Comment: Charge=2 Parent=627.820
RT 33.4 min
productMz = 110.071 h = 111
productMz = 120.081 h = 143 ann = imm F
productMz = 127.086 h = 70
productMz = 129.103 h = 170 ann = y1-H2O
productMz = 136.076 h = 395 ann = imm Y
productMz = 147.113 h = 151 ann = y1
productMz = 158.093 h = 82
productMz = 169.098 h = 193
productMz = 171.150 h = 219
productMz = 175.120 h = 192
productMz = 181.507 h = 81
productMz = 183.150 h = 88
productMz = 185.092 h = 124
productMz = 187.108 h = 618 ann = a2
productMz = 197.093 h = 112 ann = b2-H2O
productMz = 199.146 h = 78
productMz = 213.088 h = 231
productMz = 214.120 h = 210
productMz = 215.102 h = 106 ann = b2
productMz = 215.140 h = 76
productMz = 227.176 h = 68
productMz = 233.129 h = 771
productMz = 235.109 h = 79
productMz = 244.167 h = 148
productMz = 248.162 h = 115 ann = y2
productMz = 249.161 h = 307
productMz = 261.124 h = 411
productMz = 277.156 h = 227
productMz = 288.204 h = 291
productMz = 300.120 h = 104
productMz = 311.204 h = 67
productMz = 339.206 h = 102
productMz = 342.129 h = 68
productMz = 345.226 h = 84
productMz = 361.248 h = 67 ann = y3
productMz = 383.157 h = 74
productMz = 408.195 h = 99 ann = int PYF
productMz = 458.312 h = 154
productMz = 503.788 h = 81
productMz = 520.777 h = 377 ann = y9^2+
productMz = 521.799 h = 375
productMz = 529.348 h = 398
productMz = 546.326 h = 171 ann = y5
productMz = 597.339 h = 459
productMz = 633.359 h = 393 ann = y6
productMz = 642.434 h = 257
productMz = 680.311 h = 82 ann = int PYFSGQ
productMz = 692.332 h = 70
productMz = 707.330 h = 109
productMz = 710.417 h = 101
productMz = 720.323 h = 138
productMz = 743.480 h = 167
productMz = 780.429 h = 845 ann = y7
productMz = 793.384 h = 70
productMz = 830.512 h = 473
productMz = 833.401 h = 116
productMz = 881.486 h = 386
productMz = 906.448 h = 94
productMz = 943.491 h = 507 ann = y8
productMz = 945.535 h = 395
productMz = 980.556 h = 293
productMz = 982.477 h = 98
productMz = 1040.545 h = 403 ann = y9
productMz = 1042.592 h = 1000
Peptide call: DVPYFSGQLTK (confidence 99%)
PTMs: none; Calculated monoisotopic mass: 1253.6292 Da; Intensity explained: 33%; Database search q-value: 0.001; Protein match: rRNA biogenesis protein RRP5 (Rrp5, Q9VC94); Residues: 681-691; Species: Drosophila melanogaster; Measured neutral mass: 1253.625 Da
Probable co-eluting peptide: VNPDSTLALVAR (2+), giving 175.12 (y1), 214.12 (b2), 345.23 (y3), 458.31 (y4), 529.35 (y5), 642.43 (y6), 743.48 (y7), 830.51 (y8), 945.54 (y9), 1042.59 (y10)

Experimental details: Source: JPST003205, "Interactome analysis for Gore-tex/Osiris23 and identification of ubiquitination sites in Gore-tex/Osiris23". Species sampled: Drosophila melanogaster. The proteins were cleaved with trypsin.